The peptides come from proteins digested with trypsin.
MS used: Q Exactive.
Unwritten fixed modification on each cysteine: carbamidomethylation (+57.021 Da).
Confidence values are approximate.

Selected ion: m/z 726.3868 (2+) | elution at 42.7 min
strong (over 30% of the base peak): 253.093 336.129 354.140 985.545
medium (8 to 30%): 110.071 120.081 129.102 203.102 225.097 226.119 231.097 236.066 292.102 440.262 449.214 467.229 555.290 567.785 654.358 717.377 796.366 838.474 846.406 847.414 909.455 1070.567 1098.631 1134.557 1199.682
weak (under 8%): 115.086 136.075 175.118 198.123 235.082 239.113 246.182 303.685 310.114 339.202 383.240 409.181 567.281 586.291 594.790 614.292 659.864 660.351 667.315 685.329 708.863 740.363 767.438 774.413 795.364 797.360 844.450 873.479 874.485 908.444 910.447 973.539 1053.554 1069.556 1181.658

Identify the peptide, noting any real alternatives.
#1 DHTLFALVDGHVK, firm, 99%

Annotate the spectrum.
imm(H) 110.071
imm(F) 120.081
y1-H2O+ 129.102
a2+ 225.097
b2-H2O+ 235.082
HT internal 239.113
y2+ 246.182
b2+ 253.093
DGH internal 310.114
b3-H2O+ 336.129
b3+ 354.140
y3+ 383.240
VDGH internal 409.181
y4+ 440.262
b4-H2O+ 449.214
b4+ 467.229
y5+ 555.290
b11-H2O++ 594.790
b5+ 614.292
y6+ 654.358
y12-H2O++ 659.864
y12-NH3++ 660.351
b6-H2O+ 667.315
b6+ 685.329
parent-H2O++ 717.377
y7+ 767.438
y8+ 838.474
y9+ 985.545
y10+ 1098.631
y11-H2O+ 1181.658
y11+ 1199.682

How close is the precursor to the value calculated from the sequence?
The expected m/z is 726.3857, making the error +1.5 ppm.